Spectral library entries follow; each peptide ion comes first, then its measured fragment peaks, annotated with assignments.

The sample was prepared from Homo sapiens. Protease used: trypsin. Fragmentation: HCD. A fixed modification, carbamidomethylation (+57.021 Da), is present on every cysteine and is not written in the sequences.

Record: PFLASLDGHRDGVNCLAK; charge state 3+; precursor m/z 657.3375
136.076 6
143.118 14
147.113 22 y1
185.128 3 LA internal
195.075 7
201.123 16 y2-NH3
217.115 3
217.134 64 a2
218.134 7
229.118 16 LD internal
242.149 8
244.092 7
245.128 64 b2
256.200 6
313.185 3
331.195 7
358.212 22 b3
359.211 3
429.247 3 b4
502.249 3
503.278 4
509.294 4
515.755 10
609.307 4
613.806 21 y11++
620.822 3
625.641 3
635.318 3
640.310 8
651.995 3
671.312 7
673.395 12
698.324 4
698.815 3
714.381 11
727.393 7
727.858 8 y13++
740.370 3 b14++
754.860 4
760.897 3
770.840 3
771.377 30 y14++
790.877 4
797.882 3
798.380 8 y15-NH3++
806.897 60 y15++
814.864 3
820.413 10
830.378 3
854.413 8
854.920 9 y16-NH3++
863.439 100 y16++
871.401 3
912.438 3 b17++
928.447 7
935.933 3
936.976 39 y17++
962.421 4
983.474 4
1003.472 3
1017.522 7
1031.514 6
1075.504 3
1083.331 3
How sure: 0.99

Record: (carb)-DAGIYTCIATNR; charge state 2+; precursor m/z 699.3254
101.071 5 AG-CO internal
102.055 4
110.072 16
115.087 3
120.081 19
127.086 3
129.066 4 AG internal
129.102 48
130.065 3
130.086 9
133.043 5 imm(C(cam))
136.076 34 imm(Y)
143.118 11 GI-CO internal
147.113 18
158.092 3 y1-NH3
159.091 5
171.112 9 GI internal
173.128 4
175.119 33 y1
191.084 9
199.180 9
213.086 5
215.139 4
216.099 3 TN internal
219.079 20
226.119 4
227.102 4
227.175 10
230.077 54 b2
244.093 11
244.166 5
246.157 3
268.165 8
269.087 9 b3-H2O
287.098 100 b3
289.159 4 y2
332.162 10
390.209 10 y3
400.179 13 b4
461.248 17 y4
522.266 9
523.263 9
526.733 3
548.741 5
549.737 4
574.329 12 y5
597.253 5
613.756 4
614.271 4
627.257 4
636.275 4
668.313 3
669.395 4
677.802 9
684.341 4
701.375 10
734.358 14 y6
835.410 29 y7
836.403 12
954.435 12
998.469 53 y8
1000.462 10
1067.522 5
1169.573 4
How sure: 0.99

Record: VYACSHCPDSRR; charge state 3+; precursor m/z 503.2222
110.071 5 imm(H)
129.102 2
133.043 1 imm(C(cam))
136.076 41 imm(Y)
149.045 8
167.055 28
175.119 8 y1
207.114 2
209.630 12 y3++
221.086 1
235.144 44 a2
239.095 12
263.139 16 b2
281.051 5
299.061 85
320.252 1
334.178 1 b3
344.977 10
350.328 1
359.029 15
415.036 37
415.845 5 y10+++
418.252 7 y3
464.215 2 y7++
470.201 8 y11+++
487.029 1
487.285 1
487.539 2
491.288 5
491.543 1
491.798 2
498.552 2
498.723 1 y8-H2O++
507.729 12 y8++
577.764 2
578.738 2 y9-H2O++
579.233 2 y9-NH3++
587.746 24 y9++
614.258 5 y10-H2O++
614.752 6 y10-NH3++
623.264 100 y10++
623.869 2
624.350 1
659.295 2
675.275 1
696.283 6 y11-NH3++
704.796 45 y11++
828.275 4
1071.410 2
1090.420 1
How sure: 0.99

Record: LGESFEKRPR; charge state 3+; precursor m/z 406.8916
111.325 2
120.081 2 imm(F)
122.082 1
129.103 4
130.087 1
143.118 3 a2
157.108 1 y1-H2O
159.076 1 GE-CO internal
171.113 9 b2
175.120 6 y1
187.072 3 GE internal
207.113 4 SF-CO internal
232.313 1
235.109 2 SF internal
240.134 2
240.159 1
246.124 2
254.161 2 y2-H2O
261.639 2
270.677 2
272.173 8 y2
274.103 1 GES internal
277.119 2 FE internal
278.688 20 y4++
299.203 1
343.211 2 y5++
361.397 1
416.745 6 y6++
451.745 3 y7-NH3++
460.261 36 y7++
515.776 10 y8-H2O++
522.269 3
524.783 23 y8++
536.282 2
539.347 2 y4-NH3
544.287 6 y9-H2O++
544.779 11 y9-NH3++
553.293 100 y9++
556.373 6 y4
668.388 3 y5-NH3
858.896 2
How sure: 0.99